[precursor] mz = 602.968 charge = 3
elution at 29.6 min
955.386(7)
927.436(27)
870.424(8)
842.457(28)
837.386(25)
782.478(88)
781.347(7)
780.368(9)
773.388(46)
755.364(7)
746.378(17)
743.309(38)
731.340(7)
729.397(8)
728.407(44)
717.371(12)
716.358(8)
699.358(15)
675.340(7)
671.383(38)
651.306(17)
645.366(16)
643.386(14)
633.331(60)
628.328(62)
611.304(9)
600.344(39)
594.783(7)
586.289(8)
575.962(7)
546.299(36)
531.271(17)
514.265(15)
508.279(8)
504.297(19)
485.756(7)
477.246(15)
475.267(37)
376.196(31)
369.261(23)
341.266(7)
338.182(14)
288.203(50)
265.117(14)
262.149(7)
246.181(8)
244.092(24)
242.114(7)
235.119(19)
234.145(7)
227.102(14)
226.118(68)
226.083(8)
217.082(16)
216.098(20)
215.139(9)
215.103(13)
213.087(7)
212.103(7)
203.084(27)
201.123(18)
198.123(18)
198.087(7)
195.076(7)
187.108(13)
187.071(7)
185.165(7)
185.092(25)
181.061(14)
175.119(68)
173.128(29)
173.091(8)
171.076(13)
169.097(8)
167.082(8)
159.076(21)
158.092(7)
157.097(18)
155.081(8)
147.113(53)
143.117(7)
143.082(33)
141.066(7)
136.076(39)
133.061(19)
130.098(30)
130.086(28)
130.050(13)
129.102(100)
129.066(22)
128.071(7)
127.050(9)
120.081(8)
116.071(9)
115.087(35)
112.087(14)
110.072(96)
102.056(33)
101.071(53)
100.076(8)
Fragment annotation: y1 +R = 175.119; y2 +S = 262.149; y3 +N = 376.196; y4 +V = 475.267; y5 +A = 546.299; y6 +S = 633.331; y7 +M(ox) = 780.368; y8 +G = 837.386; b3 +RIV = 369.261; b6 +SSG = 600.344; b7 +A = 671.383; b8 +G = 728.407; b9 +N = 842.457; b10++ +Q = 485.756; b11++ +G = 514.265; b15++ = 716.358; b16++ +N = 773.388; y1-NH3 = 158.092; b10-NH3++ = 477.246; a3 = 341.266; a7 = 643.386; int(SGA-H2O) = 198.087; int(SGA) = 216.098; Q immonium = 101.071; R-NH3 immonium = 112.087
Peptide: RIVSSGAGNQGM(ox)SAVNSR
Conf.: 99%
Chemical formula: C70H123N27O27S | Calculated monoisotopic mass: 1805.8802 Da | Intensity explained: 30% | Bonds covered: 13 of 17 | Source protein: RE74585p (Dmel\CG9775, Q9VN39) | Protein positions: 34-51 | Order not fixed by the main ion series: R1-V3, S4-G6

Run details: Species of origin: Drosophila melanogaster. Enzyme: trypsin. Setup: Q Exactive, HCD.